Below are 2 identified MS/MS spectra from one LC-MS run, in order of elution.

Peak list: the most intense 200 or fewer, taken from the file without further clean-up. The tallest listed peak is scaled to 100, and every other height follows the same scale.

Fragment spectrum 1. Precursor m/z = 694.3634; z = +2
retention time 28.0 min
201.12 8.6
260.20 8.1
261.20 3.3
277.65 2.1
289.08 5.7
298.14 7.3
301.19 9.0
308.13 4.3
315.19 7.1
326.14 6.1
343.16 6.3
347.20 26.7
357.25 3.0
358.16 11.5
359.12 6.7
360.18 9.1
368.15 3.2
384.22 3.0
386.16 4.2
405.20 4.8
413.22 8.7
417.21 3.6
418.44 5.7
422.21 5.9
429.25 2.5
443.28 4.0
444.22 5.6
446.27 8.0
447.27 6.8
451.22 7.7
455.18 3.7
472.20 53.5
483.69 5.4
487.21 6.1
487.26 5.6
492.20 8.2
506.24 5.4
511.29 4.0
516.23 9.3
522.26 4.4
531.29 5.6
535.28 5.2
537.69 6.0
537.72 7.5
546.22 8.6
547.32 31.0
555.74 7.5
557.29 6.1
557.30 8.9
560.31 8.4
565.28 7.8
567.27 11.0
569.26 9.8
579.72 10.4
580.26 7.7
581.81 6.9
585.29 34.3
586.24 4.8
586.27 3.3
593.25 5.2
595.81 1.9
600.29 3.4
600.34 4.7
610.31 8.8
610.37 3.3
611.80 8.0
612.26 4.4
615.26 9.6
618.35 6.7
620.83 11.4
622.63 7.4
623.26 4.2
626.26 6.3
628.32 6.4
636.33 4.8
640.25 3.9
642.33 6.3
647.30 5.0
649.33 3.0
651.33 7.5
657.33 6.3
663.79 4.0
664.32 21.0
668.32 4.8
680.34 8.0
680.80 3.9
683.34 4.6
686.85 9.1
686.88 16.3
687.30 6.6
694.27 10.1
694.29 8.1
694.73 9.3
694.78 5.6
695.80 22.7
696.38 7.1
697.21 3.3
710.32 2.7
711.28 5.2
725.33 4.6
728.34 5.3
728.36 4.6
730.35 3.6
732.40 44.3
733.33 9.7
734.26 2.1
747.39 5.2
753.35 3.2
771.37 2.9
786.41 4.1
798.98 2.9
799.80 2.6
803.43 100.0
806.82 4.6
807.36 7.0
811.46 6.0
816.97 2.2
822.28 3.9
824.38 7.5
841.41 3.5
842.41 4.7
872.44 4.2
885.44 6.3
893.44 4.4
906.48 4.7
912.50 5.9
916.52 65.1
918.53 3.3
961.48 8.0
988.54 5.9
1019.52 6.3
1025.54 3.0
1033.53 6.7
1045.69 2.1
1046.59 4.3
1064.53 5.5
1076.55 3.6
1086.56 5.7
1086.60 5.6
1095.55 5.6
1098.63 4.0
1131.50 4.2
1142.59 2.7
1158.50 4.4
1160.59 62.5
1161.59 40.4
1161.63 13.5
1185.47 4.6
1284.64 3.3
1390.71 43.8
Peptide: NIDEIANATVATR, 0.99
Mods: none
Share of listed intensity explained: 41%
Cleavages seen: 9 of 12
Order not fixed by the main ion series: N1-I2, A11-R13
Annotation:
347.20 y3
446.27 y4
547.32 y5
618.35 y6
732.40 y7
803.43 y8
916.52 y9
1160.59 y11
343.16 b3
472.20 b4
585.29 b5
841.41 b8
429.25 y4-NH3
600.34 y6-H2O
786.41 y8-NH3
1142.59 y11-H2O
628.32 y12-H2O^2+
326.14 b3-NH3
455.18 b4-NH3
567.27 b5-H2O
753.35 b7-NH3
824.38 b8-NH3
1095.55 b11-NH3
201.12 internal TV
358.16 internal IDE
1161.59 y11 M+1

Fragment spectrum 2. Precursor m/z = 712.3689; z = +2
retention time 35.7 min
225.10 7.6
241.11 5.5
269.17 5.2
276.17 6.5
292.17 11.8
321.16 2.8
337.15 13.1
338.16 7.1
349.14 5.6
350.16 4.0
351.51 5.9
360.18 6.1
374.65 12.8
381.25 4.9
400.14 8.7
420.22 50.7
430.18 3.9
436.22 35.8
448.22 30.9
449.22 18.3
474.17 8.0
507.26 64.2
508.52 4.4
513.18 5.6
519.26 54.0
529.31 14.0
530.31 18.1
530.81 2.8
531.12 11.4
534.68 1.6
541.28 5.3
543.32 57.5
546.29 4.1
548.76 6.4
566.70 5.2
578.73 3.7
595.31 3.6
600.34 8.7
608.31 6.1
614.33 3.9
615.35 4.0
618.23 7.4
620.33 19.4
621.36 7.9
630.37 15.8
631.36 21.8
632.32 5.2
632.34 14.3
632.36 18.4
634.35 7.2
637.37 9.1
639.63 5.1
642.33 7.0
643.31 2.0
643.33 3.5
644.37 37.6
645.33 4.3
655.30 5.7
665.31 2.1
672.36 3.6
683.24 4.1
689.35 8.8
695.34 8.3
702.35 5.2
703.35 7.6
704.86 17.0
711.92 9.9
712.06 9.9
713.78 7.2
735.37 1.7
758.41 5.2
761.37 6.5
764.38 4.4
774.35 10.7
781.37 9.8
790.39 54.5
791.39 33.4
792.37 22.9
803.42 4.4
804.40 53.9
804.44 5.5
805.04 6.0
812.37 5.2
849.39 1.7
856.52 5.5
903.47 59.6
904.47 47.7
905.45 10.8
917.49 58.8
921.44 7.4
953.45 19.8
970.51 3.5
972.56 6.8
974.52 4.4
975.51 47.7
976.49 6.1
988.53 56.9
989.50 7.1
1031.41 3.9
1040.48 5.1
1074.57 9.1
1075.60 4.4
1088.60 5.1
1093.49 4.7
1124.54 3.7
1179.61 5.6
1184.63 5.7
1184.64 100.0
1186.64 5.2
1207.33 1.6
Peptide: [Gln->pyro-Glu]-QQPVALC[Carbamidomethyl]TPGITR, 0.99
Mods: cyclisation to pyroglutamate on the N-terminus and carbamidomethylation on C7
Share of listed intensity explained: 34%
Cleavages seen: 8 of 12
Order not fixed by the main ion series: Q1-Q2, P9-I11, T12-R13
Annotation:
276.17 y2
543.32 y5
644.37 y6
804.40 y7
917.49 y8
988.53 y9
1184.64 y11
337.15 b3
436.22 b4
507.26 b5
620.33 b6
970.51 y9-H2O
381.25 internal PVAL
541.28 internal PVALC[Carbamidomethyl]

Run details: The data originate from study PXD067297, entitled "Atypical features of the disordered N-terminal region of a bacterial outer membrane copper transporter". Sample: Caulobacter vibrioides NA1000. Experimental condition: strain: NA1000; medium: PYE. Protein cleavage by trypsin. Note that the instrument was timsTOF Pro.